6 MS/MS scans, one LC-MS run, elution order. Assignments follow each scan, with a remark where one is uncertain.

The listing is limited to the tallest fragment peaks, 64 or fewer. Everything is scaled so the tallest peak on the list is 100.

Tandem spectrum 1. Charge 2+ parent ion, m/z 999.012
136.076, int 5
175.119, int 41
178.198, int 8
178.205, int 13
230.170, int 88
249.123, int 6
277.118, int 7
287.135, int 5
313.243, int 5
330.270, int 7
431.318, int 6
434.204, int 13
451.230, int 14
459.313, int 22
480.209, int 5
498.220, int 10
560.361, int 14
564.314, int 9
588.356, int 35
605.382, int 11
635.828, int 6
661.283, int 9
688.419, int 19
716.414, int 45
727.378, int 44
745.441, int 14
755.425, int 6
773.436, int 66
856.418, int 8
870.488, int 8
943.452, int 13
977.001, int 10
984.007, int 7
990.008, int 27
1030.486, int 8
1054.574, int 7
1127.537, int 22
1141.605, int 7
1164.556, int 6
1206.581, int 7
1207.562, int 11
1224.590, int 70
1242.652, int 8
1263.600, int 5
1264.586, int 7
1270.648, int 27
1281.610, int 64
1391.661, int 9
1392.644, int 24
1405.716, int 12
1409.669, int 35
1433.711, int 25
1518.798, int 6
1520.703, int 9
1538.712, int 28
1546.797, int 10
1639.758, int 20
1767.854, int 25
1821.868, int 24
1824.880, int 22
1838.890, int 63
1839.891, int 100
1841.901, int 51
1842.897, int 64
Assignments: 175.12 y1 +R, 451.23 y3 +FE, 564.31 y4 +I, 727.38 y5 +Y, 856.42 y6 +E, 943.45 y7 +S, 1030.49 y8 +S, 1127.54 y9 +P, 1224.59 y10 +P, 1281.61 y11 +G, 1409.67 y12 +Q, 1538.71 y13 +E, 1639.76 y14 +T, 459.31 b2 +K[TMT6plex]T, 588.36 b3 +E, 716.41 b4 +Q, 773.44 b5 +G, 870.49 b6 +P, 1054.57 b8 +PS, 1141.61 b9 +S, 1270.65 b10 +E, 635.83 b10^2, 1433.71 b11 +Y, 1546.80 b12 +I, 287.14 y2-NH3, 434.20 y3-NH3, 1206.58 y10-H2O, 1207.56 y10-NH3, 1263.60 y11-H2O, 1264.59 y11-NH3, 1391.66 y12-H2O, 1392.64 y12-NH3, 1520.70 y13-H2O, 755.43 b5-H2O, 330.27 a1, 431.32 a2, 560.36 a3, 688.42 a4, 745.44 a5, 1242.65 a10, 1405.72 a11, 1518.80 a12, 990.01 precursor-H2O^2, 249.12 int(FE-CO), 277.12 int(FE), 498.22 int(PPSSE), 661.28 int(PPSSEY), 136.08 imm(Y), 230.17 intact tag
Best hit: K[TMT6plex]TEQGPPSSEYIFER
ID confidence: 99%
PTMs: a TMT 6/10/11-plex tag on K1 | Matched intensity: 70% | Cleavages seen: 13 of 14 | Taxon: Mus musculus

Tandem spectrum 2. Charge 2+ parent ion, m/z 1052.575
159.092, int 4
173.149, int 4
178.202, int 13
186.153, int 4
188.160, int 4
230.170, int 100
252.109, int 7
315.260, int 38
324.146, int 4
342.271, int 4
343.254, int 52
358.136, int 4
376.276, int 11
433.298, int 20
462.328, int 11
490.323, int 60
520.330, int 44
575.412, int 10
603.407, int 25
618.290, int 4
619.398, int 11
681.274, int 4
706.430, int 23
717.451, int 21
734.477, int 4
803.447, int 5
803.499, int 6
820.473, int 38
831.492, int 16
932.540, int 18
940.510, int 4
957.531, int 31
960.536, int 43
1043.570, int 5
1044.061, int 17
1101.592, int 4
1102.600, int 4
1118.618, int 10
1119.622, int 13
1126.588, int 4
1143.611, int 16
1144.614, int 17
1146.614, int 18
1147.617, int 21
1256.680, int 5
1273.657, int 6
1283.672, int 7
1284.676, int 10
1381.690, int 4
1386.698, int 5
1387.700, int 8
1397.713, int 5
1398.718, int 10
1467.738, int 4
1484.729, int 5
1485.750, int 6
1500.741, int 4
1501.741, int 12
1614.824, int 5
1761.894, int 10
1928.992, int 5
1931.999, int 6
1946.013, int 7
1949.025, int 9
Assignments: 376.28 y1 +K[TMT6plex], 433.30 y2 +G, 520.33 y3 +S, 619.40 y4 +V, 706.43 y5 +S, 820.47 y6 +N, 957.53 y7 +H, 1143.61 y8 +W, 1386.70 y10 +NE, 1500.74 y11 +N, 343.25 b1 +[TMT6plex]-I, 490.32 b2 +F, 603.41 b3 +I, 717.45 b4 +N, 831.49 b5 +N, 960.54 b6 +E, 1146.61 b7 +W, 1283.67 b8 +H, 1397.71 b9 +N, 803.45 y6-NH3, 940.51 y7-NH3, 1126.59 y8-NH3, 315.26 a1, 462.33 a2, 575.41 a3, 803.50 a5, 932.54 a6, 1118.62 a7, 1043.57 precursor-NH3^2, 252.11 int(HN), 324.15 int(WH), 358.14 int(NNE), 159.09 imm(W), 230.17 intact tag, 1119.62 a7 13C, 1144.61 y8 13C, 1147.62 b7 13C, 1284.68 b8 13C, 1387.70 y10 13C, 1398.72 b9 13C, 1501.74 y11 13C
Best hit: [TMT6plex]-IFINNEWHNSVSGK[TMT6plex] with an M+1 precursor
ID confidence: 99%
PTMs: a TMT 6/10/11-plex tag on the N-terminus and a TMT 6/10/11-plex tag on K14 | Matched intensity: 85% | Cleavages seen: 13 of 13 | Taxon: Mus musculus

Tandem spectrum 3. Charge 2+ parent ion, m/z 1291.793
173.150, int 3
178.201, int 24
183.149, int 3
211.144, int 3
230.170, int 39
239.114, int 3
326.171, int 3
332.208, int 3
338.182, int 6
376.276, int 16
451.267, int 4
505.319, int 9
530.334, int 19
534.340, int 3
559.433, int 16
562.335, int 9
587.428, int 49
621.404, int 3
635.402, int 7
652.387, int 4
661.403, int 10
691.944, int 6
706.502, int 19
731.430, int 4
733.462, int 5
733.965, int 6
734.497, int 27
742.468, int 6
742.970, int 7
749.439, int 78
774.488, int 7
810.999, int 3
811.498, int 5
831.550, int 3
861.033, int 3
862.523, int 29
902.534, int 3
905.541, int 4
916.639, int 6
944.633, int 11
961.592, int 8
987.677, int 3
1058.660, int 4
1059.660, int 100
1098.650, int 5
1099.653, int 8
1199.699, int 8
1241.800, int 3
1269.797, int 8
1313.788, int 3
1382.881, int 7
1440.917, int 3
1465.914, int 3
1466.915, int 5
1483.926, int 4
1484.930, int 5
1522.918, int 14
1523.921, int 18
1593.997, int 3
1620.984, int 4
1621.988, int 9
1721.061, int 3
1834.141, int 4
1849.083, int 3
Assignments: 376.28 y1 +K[TMT6plex], 505.32 y2 +E, 652.39 y3 +F, 749.44 y4 +P, 862.52 y5 +L, 961.59 y6 +V, 1098.65 y7 +H, 1199.70 y8 +T, 1522.92 y11 +PLI, 587.43 b1 +[TMT6plex]-K[TMT6plex], 734.50 b2 +F, 831.55 b3 +P, 944.63 b4 +L, 1059.66 b5 +D, 1269.80 b7 +PL, 1382.88 b8 +I, 691.94 b8^2, 1483.93 b9 +T, 742.47 b9^2, 1620.98 b10 +H, 811.00 b10^2, 731.43 y4-H2O, 1465.91 b9-H2O, 1466.92 b9-NH3, 733.46 b9-H2O^2, 559.43 a1, 706.50 a2, 916.64 a4, 1241.80 a7, 183.15 int(PL-CO), 211.14 int(PL), 239.11 int(TH), 326.17 int(PLD), 338.18 int(THV), 451.27 int(ITHV), 562.34 int(PLITH), 661.40 int(PLITHV), 230.17 intact tag, 733.97 b9-H2O^2 13C, 742.97 b9^2 13C, 811.50 b10^2 13C, 1099.65 y7 13C, 1484.93 b9 13C, 1523.92 y11 13C, 1621.99 b10 13C
Best hit: [TMT6plex]-K[TMT6plex]FPLDPLITHVLPFEK[TMT6plex] with an M+1 precursor
ID confidence: 99%
PTMs: a TMT 6/10/11-plex tag on the N-terminus, a TMT 6/10/11-plex tag on K1 and a TMT 6/10/11-plex tag on K16 | Matched intensity: 85% | Cleavages seen: 14 of 15 | Taxon: Mus musculus

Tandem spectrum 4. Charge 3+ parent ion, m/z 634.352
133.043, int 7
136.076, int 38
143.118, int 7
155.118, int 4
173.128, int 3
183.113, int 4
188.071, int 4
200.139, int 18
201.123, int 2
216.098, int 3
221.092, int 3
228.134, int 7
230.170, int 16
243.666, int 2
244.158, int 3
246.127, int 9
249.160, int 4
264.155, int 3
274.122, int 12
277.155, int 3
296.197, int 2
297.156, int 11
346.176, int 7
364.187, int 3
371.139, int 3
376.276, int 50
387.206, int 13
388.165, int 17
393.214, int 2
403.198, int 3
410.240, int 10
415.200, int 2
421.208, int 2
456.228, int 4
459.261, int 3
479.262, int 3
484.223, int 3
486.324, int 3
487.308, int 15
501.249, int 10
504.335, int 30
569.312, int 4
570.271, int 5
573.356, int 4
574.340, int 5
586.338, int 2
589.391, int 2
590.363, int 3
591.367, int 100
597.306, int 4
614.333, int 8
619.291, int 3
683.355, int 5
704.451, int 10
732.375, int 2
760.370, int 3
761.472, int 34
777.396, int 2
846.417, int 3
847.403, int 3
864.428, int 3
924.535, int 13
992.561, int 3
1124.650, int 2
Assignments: 376.28 y1 +K[TMT6plex], 504.34 y2 +Q, 591.37 y3 +S, 704.45 y4 +I, 761.47 y5 +G, 924.54 y6 +Y, 1124.65 y8 +SL, 228.13 b2 +NL, 388.17 b3 +C[Carbamidomethyl], 501.25 b4 +L, 614.33 b5 +L, 777.40 b6 +Y, 864.43 b7 +S, 486.32 y2-H2O, 487.31 y2-NH3, 244.16 y2-NH3^2, 573.36 y3-H2O, 574.34 y3-NH3, 371.14 b3-NH3, 484.22 b4-NH3, 597.31 b5-NH3, 760.37 b6-NH3, 846.42 b7-H2O, 847.40 b7-NH3, 200.14 a2, 586.34 a5, 173.13 int(SL-CO), 183.11 int(SL-H2O), 201.12 int(SL), 216.10 int(SQ), 221.09 int(YG), 246.13 int(LC[Carbamidomethyl]-CO), 249.16 int(LY-CO), 274.12 int(LC[Carbamidomethyl]), 277.16 int(LY), 346.18 int(LYS-H2O), 364.19 int(LYS), 387.21 int(LC[Carbamidomethyl]L), 421.21 int(SLYG), 133.04 imm(C(cam)), 136.08 imm(Y), 230.17 intact tag
Best hit: NLC[Carbamidomethyl]LLYSLYGISQK[TMT6plex]
ID confidence: 99%
PTMs: carbamidomethylation on C3 and a TMT 6/10/11-plex tag on K14 | Matched intensity: 85% | Cleavages seen: 12 of 13

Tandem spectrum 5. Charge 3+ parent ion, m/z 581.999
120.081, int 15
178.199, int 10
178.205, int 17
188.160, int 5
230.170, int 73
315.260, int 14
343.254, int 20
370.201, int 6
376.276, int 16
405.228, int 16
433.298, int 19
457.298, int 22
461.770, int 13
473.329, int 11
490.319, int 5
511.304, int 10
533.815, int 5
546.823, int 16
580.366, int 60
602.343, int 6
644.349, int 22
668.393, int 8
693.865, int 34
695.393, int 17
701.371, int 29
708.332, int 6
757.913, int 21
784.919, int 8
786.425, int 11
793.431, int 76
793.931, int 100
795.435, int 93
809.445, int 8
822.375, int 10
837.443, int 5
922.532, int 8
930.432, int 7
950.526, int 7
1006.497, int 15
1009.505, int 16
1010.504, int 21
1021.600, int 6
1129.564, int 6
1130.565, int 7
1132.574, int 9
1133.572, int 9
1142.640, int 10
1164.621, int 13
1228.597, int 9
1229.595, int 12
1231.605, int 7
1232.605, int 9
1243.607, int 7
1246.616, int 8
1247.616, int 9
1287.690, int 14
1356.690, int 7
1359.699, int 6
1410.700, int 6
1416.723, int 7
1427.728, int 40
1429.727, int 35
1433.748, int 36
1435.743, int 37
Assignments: nothing assigned
Best hit: none found

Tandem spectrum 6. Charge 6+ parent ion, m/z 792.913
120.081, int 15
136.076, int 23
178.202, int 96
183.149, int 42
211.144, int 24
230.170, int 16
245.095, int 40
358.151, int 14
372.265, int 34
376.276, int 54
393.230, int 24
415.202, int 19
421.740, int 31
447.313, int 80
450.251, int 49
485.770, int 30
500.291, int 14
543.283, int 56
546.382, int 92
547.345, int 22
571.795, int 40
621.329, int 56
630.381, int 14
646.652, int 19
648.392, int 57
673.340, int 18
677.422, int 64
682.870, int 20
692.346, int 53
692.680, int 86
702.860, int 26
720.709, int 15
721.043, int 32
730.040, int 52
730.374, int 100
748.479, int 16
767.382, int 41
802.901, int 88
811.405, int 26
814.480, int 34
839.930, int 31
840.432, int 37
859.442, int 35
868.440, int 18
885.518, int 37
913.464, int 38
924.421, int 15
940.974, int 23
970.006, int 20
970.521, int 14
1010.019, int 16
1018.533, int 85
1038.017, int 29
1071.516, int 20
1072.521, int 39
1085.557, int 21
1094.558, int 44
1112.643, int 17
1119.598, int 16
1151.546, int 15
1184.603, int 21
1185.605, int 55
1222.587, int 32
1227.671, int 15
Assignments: 376.28 y1 +K[TMT6plex], 447.31 y2 +A, 546.38 y3 +V, 677.42 y4 +M, 814.48 y5 +H, 885.52 y6 +A, 1112.64 y8 +NI, 1227.67 y9 +D, 682.87 y10^2 +H, 839.93 y13^2 +GEQ, 913.46 y14^2 +F, 970.01 y15^2 +L, 1018.53 y16^2 +P, 547.35 b3 +[TMT6plex]-AFV, 648.39 b4 +T, 393.23 b5^2 +H, 421.74 b6^2 +G, 450.25 b7^2 +G, 485.77 b8^2 +A, 1085.56 b9 +N[Deamidated], 543.28 b9^2, 571.80 b10^2 +G, 621.33 b11^2 +V, 702.86 b12^2 +Y, 767.38 b13^2 +E, 802.90 b14^2 +A, 859.44 b15^2 +I, 940.97 b16^2 +Y, 673.34 b17^3 +H, 1038.02 b18^2 +G, 692.35 b18^3, 1094.56 b19^2 +I, 730.04 b19^3, 1010.02 y16-NH3^2, 630.38 b4-H2O, 183.15 int(IP-CO), 211.14 int(IP), 245.10 int(PM[Oxidation]), 358.15 int(YHG), 415.20 int(GIPM[Oxidation]), 120.08 imm(F), 136.08 imm(Y), 230.17 intact tag, 692.68 b18^3 13C, 730.37 b19^3 13C, 840.43 y13^2 13C
Best hit: [TMT6plex]-AFVTHGGAN[Deamidated]GVYEAIYHGIPM[Oxidation]IGIPLFGEQHDNIAHMVAK[TMT6plex] with an M+2 precursor
ID confidence: 90%
PTMs: a TMT 6/10/11-plex tag on the N-terminus, deamidation on N9, oxidation on M21 and a TMT 6/10/11-plex tag on K40 | Matched intensity: 79% | Cleavages seen: 30 of 39

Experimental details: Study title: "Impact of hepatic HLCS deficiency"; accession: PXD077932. The material is from Mus musculus. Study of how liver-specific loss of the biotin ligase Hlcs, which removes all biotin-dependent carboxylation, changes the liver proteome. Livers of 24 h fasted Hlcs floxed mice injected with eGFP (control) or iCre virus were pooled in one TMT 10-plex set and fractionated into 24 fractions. The sample: run type: fraction series; material: liver; genotype: Hlcs floxed; time: 24 h fasted; tmt mix: eGFP-injected control and iCre-injected Hlcs liver knockout; fraction: 12. Proteolysis: trypsin. Instrument used: Orbitrap Fusion Lumos. Fragmentation used: HCD.